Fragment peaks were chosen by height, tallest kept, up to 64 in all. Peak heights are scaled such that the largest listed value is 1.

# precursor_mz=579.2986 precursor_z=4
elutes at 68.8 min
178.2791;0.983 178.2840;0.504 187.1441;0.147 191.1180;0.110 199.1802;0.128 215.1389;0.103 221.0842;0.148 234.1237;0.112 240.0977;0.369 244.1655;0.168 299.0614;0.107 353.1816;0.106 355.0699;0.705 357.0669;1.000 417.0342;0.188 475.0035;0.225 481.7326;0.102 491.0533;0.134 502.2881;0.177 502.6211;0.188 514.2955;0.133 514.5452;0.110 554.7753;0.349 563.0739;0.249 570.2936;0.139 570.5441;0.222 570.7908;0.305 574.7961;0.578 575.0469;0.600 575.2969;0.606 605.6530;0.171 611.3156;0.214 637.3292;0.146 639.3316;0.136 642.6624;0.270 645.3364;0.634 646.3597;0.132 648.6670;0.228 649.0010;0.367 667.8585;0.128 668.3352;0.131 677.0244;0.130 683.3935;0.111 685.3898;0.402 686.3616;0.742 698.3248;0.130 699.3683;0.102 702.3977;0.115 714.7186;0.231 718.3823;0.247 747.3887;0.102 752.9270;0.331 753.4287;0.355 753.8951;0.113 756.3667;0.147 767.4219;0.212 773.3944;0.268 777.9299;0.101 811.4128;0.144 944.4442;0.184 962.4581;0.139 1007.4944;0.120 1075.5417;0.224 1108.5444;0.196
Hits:
1. EQLEHLETLITSFQTYHPK (0.99)
Source protein: UPF0421 protein YgaE (ygaE, P71083); Protein positions: 327-345; Taxon: Bacillus subtilis; Observed mass: 2313.165 Da; Order taken from the database: E1-Q2, H5-E7, S12-F13, T15-Y16, P18-K19
Annotation: 686.36 -> y17+++, 645.34 -> y5, 575.30 -> prec-NH3++++ 13C, 575.05 -> prec-NH3++++, 574.80 -> prec-H2O++++, 240.10 -> b2-H2O, 649.00 -> y16+++ 13C, 554.78 -> y9++, 773.39 -> y6, 718.38 -> y12++, 648.67 -> y16+++, 1075.54 -> b9-H2O, 611.32 -> y10++, 1108.54 -> y9, 605.65 -> y15+++, 244.17 -> y2, 756.37 -> y6-NH3, 962.46 -> b8-H2O, 667.86 -> y11++, 1007.49 -> y8, 191.12 -> y3++, 353.18 -> b3-H2O, 481.73 -> b8-H2O++

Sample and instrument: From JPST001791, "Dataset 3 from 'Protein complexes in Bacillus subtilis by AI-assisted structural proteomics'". Biological source: Bacillus subtilis subsp. subtilis str. 168. Experimental condition: strain: 168; material: cells, soluble proteome; treatment: in-cell crosslinking with DSSO; extract: crosslinked peptides enriched by cation exchange and size exclusion chromatography. The digest was prepared with trypsin. The experiment used Orbitrap Fusion Lumos as its mass spectrometer.